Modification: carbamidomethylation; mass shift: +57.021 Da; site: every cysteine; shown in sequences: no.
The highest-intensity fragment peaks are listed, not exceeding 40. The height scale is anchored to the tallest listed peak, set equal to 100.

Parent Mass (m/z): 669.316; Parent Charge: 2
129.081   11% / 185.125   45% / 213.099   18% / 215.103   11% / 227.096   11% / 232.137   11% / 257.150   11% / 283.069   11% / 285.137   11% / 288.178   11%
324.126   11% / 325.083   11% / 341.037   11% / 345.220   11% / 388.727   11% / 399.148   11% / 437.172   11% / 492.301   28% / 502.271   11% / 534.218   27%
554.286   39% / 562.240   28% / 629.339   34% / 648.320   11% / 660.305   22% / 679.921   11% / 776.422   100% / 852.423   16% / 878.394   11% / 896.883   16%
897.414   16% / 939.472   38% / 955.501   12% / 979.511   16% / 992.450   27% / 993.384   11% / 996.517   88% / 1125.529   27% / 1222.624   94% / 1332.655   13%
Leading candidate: DPEGYFHFIGR 99%
Modifications: none; Calculated mass: 1336.6200 Da; Explained intensity: 51%; Bond coverage: 9 of 10; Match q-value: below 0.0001; Species: Mus musculus; Measured neutral mass: 1336.617 Da; Order taken from the database: G10-R11
Labelled peaks:
129.081   11% [?] / 185.125   45% [?] / 213.099   18% [?] / 215.103   11% [?] / 227.096   11% [?] / 232.137   11% [y(2)] / 257.150   11% [?] / 283.069   11% [?] / 285.137   11% [?] / 288.178   11% [?]
324.126   11% [?] / 325.083   11% [?] / 341.037   11% [?] / 345.220   11% [y(3)] / 388.727   11% [?] / 399.148   11% [b(4)] / 437.172   11% [?] / 492.301   28% [y(4)] / 502.271   11% [?] / 534.218   27% [?]
554.286   39% [?] / 562.240   28% [?] / 629.339   34% [y(5)] / 648.320   11% [?] / 660.305   22% [parent-H2O++] / 679.921   11% [?] / 776.422   100% [y(6)] / 852.423   16% [?] / 878.394   11% [?] / 896.883   16% [?]
897.414   16% [?] / 939.472   38% [y(7)] / 955.501   12% [?] / 979.511   16% [?] / 992.450   27% [?] / 993.384   11% [b(8)] / 996.517   88% [y(8)] / 1125.529   27% [y(9)] / 1222.624   94% [y(10)] / 1332.655   13% [?]

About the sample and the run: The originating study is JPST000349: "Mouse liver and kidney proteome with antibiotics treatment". The analysed material came from Mus musculus. Sample details: material: kidney. Proteins were proteolysed with trypsin. The data come from TripleTOF 5600.